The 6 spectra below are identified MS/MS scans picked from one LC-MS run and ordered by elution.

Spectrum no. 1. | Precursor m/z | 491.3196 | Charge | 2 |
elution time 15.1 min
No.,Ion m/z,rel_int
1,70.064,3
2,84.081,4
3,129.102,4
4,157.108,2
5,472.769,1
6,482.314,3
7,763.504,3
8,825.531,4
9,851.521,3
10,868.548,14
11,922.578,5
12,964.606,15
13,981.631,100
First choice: RPKKPRSL (probable, 90%)
Precursor mass error: +0.3 ppm; Share of listed intensity explained: 72%; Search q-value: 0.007; Species: Homo sapiens
Fragment ions:
981.631 → prec
825.531 → y7
84.081 → imm K-NH3
763.504 → b6
70.064 → imm P
482.314 → prec-H2O^2+

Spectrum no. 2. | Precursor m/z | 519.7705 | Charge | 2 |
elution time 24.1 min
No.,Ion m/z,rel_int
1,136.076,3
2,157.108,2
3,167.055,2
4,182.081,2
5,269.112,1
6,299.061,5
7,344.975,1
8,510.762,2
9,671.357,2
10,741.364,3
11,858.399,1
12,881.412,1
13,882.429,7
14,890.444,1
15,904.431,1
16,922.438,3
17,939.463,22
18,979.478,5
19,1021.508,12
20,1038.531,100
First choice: RPSSSRSYV (probable, 90%)
Precursor mass error: +1.0 ppm; Share of listed intensity explained: 66%; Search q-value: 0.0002; Species: Homo sapiens
Fragment ions:
1038.531 → prec
882.429 → y8
136.076 → imm Y
741.364 → b7-NH3
510.762 → prec-H2O^2+
671.357 → b6
904.431 → b8-NH3

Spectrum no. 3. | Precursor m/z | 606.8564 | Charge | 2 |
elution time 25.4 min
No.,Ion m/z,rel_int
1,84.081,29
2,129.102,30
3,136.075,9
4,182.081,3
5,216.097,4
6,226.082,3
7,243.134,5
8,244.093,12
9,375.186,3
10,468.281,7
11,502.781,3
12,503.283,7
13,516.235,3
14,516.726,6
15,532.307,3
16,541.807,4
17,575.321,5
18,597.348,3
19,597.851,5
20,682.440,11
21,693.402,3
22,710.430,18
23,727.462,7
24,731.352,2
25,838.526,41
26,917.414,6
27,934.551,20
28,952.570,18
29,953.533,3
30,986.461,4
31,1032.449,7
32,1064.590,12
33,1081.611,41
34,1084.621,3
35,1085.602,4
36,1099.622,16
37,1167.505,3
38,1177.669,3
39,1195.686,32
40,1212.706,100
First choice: KPRSQIKNEI (secure, 99%)
Precursor mass error: -0.3 ppm; Share of listed intensity explained: 65%; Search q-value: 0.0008; Species: Homo sapiens
Fragment ions:
1212.706 → prec
838.526 → b7
1081.611 → b9
84.081 → imm K-NH3
934.551 → b8-H2O
710.430 → b6
952.570 → b8
1064.590 → b9-NH3
682.440 → a6
503.283 → y4
243.134 → y2-H2O
597.851 → prec-H2O^2+
1084.621 → y9
597.348 → b5
693.402 → b6-NH3
532.307 → b9-H2O^2+
375.186 → y3

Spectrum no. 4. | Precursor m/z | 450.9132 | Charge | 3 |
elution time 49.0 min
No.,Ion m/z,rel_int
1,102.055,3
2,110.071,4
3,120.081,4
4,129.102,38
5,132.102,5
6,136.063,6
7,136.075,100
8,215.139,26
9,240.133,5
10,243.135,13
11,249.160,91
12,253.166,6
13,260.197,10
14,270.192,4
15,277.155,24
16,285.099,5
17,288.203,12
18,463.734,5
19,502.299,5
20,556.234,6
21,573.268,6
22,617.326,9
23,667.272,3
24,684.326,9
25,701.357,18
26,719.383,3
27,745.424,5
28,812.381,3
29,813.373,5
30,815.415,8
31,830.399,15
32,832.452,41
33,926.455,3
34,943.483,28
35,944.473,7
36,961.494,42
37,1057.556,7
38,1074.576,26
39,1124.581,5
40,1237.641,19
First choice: IYLESKDNQKL (secure, 99%)
Precursor mass error: -1.0 ppm; Share of listed intensity explained: 73%; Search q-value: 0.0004; Species: Homo sapiens
Fragment ions:
136.075 → imm Y
249.160 → a2
961.494 → y8
832.452 → y7
943.483 → y8-H2O
1074.576 → y9
215.139 → LE-CO internal
277.155 → b2
1237.641 → y10
243.135 → LE internal
260.197 → y2
617.326 → y5
1057.556 → y9-NH3
944.473 → y8-NH3
502.299 → y4
745.424 → y6
132.102 → y1
102.055 → imm E

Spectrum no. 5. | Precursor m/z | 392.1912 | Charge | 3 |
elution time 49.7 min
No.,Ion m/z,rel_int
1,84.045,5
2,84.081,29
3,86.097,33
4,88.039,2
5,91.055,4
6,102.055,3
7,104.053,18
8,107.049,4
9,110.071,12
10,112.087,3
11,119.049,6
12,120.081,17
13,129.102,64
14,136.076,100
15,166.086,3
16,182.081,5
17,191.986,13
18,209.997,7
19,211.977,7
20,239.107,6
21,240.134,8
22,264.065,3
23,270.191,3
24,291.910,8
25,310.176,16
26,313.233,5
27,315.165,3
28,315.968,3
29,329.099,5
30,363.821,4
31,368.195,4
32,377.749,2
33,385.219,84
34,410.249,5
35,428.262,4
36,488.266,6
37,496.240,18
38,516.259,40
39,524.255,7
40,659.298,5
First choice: RLDMYGEKY (secure, 99%)
Precursor mass error: +2.5 ppm; Share of listed intensity explained: 66%; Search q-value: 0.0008
Fragment ions:
136.076 → imm Y
385.219 → b3
516.259 → b4
86.097 → imm L/I
84.081 → imm K-NH3
496.240 → y4
104.053 → imm M
310.176 → y2
488.266 → a4
659.298 → y5
84.045 → imm E-H2O
182.081 → y1
368.195 → b3-NH3
112.087 → imm R-NH3
270.191 → b2
102.055 → imm E
315.165 → GEK internal
88.039 → imm D

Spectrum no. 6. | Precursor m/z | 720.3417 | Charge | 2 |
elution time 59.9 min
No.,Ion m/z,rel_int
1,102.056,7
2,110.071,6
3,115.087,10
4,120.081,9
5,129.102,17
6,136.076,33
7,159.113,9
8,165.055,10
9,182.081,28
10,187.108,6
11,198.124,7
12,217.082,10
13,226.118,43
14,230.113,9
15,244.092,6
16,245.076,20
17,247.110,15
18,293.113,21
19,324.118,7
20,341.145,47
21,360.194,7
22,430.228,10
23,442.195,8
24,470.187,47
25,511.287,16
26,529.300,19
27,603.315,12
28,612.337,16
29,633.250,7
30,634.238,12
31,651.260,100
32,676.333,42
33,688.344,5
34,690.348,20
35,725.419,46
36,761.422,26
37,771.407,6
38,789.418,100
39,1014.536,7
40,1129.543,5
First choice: VSDKVM[Oxidation]IPQDEY (secure, 99%)
Precursor mass error: +2.7 ppm; Share of listed intensity explained: 87%; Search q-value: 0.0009; Species: Homo sapiens
Fragment ions:
789.418 → b7
651.260 → y5
341.145 → PQD internal
470.187 → PQDE internal
725.419 → b7-CH4SO
226.118 → PQ internal
676.333 → b6
136.076 → imm Y
182.081 → y1
761.422 → a7
293.113 → y2-H2O
245.076 → DE internal
529.300 → b5
612.337 → b6-CH4SO
511.287 → b5-H2O
247.110 → VM[Oxidation] internal
634.238 → y5-NH3
217.082 → DE-CO internal
430.228 → b4
159.113 → a2
198.124 → PQ-CO internal
360.194 → VM[Oxidation]I internal
633.250 → y5-H2O
102.056 → imm E
1014.536 → b9
771.407 → b7-H2O
244.092 → QD internal
187.108 → b2
688.344 → prec-CH4SO^2+
1129.543 → b10

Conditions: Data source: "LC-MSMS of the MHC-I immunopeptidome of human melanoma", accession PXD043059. The analysed material came from Homo sapiens. Sample details: extract: MHC class I immunoprecipitated peptides. The workflow contained no protease digestion step. Tandem mass spectra were obtained on orbitrap.